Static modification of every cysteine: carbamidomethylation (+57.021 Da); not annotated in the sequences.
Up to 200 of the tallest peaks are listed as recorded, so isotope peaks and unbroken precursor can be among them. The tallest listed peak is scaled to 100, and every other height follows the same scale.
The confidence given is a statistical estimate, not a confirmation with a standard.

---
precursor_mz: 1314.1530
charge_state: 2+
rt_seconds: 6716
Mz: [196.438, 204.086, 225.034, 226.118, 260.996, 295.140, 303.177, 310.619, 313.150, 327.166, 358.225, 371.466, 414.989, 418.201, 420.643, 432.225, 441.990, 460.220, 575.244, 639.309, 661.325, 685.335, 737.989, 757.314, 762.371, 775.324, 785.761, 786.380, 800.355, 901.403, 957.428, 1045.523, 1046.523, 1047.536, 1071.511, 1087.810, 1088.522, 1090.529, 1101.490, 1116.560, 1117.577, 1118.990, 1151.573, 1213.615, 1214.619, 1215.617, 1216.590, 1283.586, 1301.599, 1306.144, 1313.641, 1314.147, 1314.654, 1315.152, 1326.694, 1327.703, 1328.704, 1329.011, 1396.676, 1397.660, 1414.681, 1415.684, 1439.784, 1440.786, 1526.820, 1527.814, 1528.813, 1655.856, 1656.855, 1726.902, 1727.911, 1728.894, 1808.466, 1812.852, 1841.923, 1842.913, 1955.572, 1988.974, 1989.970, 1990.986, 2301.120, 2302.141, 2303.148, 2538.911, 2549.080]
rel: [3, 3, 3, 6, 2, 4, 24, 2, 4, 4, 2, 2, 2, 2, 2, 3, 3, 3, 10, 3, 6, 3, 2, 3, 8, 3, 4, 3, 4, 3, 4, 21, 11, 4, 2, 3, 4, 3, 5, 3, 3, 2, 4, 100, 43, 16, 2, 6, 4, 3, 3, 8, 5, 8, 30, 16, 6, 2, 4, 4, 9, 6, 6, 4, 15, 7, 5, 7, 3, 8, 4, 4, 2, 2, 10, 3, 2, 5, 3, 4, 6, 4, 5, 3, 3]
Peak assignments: 1213.615 is y13+ | 1214.619 is y13+ M+1 | 1326.694 is y14+ | 303.177 is y3+ | 1045.523 is y11+ | 1327.703 is y14+ M+1 | 1215.617 is y13+ M+2 | 1526.820 is y16+ | 1046.523 is y11+ M+1 | 1841.923 is y19+ | 575.244 is int PSQFD | 1414.681 is b13+ | 1314.147 is prec++ | 1726.902 is y18+ | 762.371 is y8+ | 1315.152 is prec++ M+2 | 1527.814 is y16+ M+1 | 1655.856 is y17+ | 2301.120 is y23+ | 1328.704 is y14+ M+2 | 226.118 is int PQ | 1283.586 is b12-H2O+ | 1415.684 is b13+ M+1 | 1439.784 is y15+ | 661.325 is y7+ | 1314.654 is prec++ M+1 | 1101.490 is b10+ | 1988.974 is y20+ | 2303.148 is y23+ M+2 | 1528.813 is y16+ M+2 | 295.140 is int QPS-H2O | 313.150 is int QPS | 1396.676 is b13-H2O+ | 327.166 is b3+ | 2302.141 is y23+ M+1 | 1990.986 is y20+ M+2 | 1397.660 is b13-NH3+ | 1440.786 is y15+ M+1 | 1727.911 is y18+ M+1 | 1301.599 is b12+ | 901.403 is b8+ | 1989.970 is y20+ M+1 | 639.309 is b6+ | 1656.855 is y17+ M+1 | 1842.913 is y19+ M+1 | 460.220 is int PSQF | 1116.560 is y12+ | 786.380 is b7+ | 418.201 is y4+
Top candidate: TPQPSQFDAESILPAPSVTGSVDGAR (confident)
Modified residues: none | Chemical formula: C113H179N31O41 | Calculated monoisotopic mass: 2626.2875 Da | Explained intensity: 83% | Bond coverage: 15 of 25 | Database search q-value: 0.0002 | From protein: Caveolae associated protein 2a (CAVIN2, A0A671W2Q9) | Residues: 203-228 | Organism: Sparus aurata | Residues whose order the peaks leave open: T1-Q3, P4-Q6, P16-V18, G20-V22, G24-R26

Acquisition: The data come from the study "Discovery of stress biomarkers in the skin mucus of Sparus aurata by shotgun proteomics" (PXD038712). Taxon: Sparus aurata. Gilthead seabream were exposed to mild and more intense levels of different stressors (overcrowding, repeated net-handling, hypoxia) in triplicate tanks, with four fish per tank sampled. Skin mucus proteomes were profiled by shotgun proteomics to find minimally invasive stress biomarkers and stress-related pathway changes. Sample conditions: material: skin mucus; treatment: hypoxia. Peptides were generated by digestion with trypsin. For these measurements the instrument was Q Exactive.